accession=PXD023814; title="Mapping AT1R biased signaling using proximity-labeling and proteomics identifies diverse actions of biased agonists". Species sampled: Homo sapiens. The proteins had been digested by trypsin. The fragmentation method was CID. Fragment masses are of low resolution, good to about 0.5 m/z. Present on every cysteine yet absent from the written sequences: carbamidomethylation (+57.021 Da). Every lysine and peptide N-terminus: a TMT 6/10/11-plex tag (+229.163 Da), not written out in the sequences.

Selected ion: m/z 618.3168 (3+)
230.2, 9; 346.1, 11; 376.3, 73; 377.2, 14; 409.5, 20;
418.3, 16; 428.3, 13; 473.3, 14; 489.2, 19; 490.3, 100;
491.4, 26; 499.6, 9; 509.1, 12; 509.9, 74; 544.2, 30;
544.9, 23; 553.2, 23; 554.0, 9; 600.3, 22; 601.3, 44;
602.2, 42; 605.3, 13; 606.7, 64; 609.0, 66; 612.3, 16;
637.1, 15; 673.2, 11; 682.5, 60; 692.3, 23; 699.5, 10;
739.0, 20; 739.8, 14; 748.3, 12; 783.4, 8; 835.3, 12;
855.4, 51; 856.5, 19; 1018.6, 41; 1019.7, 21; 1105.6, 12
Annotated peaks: {"376.3": "y1+", "490.3": "y2+", "835.3": "y5+", "418.3": "y5++", "499.6": "y6++", "692.3": "b4+", "855.4": "b5+", "428.3": "b5++", "1018.6": "b6+", "509.9": "b6++", "1105.6": "b7+", "553.2": "b7++", "682.5": "b9++", "473.3": "y2-NH3+", "601.3": "y3-H2O+", "544.2": "b7-H2O++", "609.0": "b8-H2O++", "673.2": "b9-H2O++", "748.3": "y4+ or y10++", "612.3": "precursor-H2O+++", "377.2": "y1+ 13C", "491.4": "y2+ 13C", "856.5": "b5+ 13C", "1019.7": "b6+ 13C"}
Proposed peptide: EVSFYYSEENK [99%]
PTMs: only the fixed ones
Chemical formula: C79[13C]8H127N15[15N]2O27
Error: -0.6 ppm
Cleavages seen: 6 of 10
Measured neutral mass: 1851.929 Da